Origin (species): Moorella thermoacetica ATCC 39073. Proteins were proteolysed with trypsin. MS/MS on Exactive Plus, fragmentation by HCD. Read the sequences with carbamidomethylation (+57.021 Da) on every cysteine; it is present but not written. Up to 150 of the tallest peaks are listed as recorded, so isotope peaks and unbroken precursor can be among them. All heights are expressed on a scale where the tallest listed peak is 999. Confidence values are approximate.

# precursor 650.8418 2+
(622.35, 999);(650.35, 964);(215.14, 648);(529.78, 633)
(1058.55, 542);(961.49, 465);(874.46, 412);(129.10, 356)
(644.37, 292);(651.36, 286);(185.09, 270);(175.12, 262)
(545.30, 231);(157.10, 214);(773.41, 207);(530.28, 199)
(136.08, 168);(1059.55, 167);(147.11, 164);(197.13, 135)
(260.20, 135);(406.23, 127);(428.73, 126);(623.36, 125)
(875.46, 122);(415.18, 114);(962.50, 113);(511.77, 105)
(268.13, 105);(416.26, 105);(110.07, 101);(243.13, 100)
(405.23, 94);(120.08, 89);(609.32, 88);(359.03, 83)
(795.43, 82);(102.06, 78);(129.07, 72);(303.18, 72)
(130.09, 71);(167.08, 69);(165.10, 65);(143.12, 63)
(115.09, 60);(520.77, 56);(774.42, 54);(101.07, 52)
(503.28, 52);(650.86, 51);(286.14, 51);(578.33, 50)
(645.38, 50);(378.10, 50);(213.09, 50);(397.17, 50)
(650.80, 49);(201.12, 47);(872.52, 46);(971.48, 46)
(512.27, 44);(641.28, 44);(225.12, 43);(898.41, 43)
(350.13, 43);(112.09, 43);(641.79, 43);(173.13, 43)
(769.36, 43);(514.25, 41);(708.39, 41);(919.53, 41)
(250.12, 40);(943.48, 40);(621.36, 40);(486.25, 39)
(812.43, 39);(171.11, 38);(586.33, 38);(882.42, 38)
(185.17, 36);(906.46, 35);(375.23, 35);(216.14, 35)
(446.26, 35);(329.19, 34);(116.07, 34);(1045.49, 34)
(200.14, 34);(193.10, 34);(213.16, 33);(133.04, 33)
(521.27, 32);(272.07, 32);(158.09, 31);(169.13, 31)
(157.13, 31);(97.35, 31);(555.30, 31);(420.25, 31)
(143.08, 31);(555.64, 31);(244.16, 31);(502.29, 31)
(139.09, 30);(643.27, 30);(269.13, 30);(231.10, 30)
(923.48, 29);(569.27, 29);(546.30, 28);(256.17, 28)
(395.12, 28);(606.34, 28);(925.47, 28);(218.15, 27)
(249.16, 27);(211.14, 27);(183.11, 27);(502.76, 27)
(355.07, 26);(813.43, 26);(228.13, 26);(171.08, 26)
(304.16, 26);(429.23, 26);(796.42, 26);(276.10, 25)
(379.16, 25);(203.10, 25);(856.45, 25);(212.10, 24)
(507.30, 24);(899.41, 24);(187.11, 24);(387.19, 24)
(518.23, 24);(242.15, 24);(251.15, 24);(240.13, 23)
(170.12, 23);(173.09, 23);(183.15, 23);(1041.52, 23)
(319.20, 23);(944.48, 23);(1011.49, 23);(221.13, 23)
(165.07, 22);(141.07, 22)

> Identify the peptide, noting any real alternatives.
EIPSTEVEIQR (99%)

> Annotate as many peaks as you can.
  101.07 imm. Q
  102.06 a1
  112.09 imm. R-NH3
  157.10 PS-CO internal
  158.09 y1-NH3
  167.08 PS-H2O internal
  175.12 y1
  183.15 IP-CO internal
  185.09 PS internal
  203.10 TE-CO internal
  211.14 IP internal
  213.09 TE-H2O internal
  215.14 a2
  216.14 a2+i
  225.12 b2-H2O
  231.10 TE internal
  242.15 IQ internal
  243.13 b2
  268.13 PST-H2O internal
  286.14 PST internal
  303.18 y2
  415.18 PSTE internal
  416.26 y3
  428.73 y7-H2O^2
  429.23 y7-H2O^2+i
  514.25 PSTEV internal
  520.77 y9-H2O^2
  521.27 y9-H2O^2+i
  529.78 y9^2
  530.28 y9^2+i
  545.30 y4
  644.37 y5
  645.38 y5+i
  773.41 y6
  774.42 y6+i
  856.45 y7-H2O
  874.46 y7
  875.46 y7+i
  943.48 y8-H2O
  944.48 y8-H2O+i
  961.49 y8
  962.50 y8+i
  1041.52 y9-NH3
  1058.55 y9
  1059.55 y9+i

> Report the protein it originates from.
Uncharacterized protein (Moth_0729, Q2RKJ2), residues 34 to 44.

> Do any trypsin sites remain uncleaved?
Missed cleavages: none.